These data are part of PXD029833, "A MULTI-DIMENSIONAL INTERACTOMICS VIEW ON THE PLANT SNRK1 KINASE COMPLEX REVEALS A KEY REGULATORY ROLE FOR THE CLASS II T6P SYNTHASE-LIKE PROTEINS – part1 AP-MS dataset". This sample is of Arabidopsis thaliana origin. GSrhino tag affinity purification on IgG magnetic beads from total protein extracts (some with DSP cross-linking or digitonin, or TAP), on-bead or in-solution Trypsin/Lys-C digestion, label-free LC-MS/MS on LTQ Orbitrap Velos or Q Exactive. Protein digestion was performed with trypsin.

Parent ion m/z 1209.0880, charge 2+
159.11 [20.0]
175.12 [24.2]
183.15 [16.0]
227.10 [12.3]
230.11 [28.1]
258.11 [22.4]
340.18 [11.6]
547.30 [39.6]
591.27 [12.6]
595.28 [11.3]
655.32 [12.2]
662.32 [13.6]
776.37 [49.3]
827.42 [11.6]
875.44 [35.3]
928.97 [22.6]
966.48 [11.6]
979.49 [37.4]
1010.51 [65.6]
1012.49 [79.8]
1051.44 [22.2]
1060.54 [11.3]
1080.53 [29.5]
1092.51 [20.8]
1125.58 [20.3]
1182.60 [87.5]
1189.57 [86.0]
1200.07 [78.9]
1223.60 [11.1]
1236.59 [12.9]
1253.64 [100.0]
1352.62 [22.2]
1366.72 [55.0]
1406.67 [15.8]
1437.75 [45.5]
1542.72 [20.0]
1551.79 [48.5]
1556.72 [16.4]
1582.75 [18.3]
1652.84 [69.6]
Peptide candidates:
1. AADMATGFTNALAGLHVNDMIQR: confident, 99%
Modifications: none; Calculated monoisotopic mass: 2416.1627 Da; Precursor mass error: -0.5 ppm; Backbone bonds with an ion: 16 of 22; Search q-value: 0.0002; Order taken from the database: A1-D3, M4-A5, G7-F8, M20-Q22
What each peak is:
175.12	y1
230.11	a3
258.11	b3
547.30	y4
662.32	y5
776.37	y6
875.44	y7
928.97	y17++
979.49	y18++
1012.49	y8
1051.44	b11
1080.53	y20++
1125.58	y9
1182.60	y10
1200.07	p-H2O++
1253.64	y11
1366.72	y12
1437.75	y13
1542.72	b16
1551.79	y14
1652.84	y15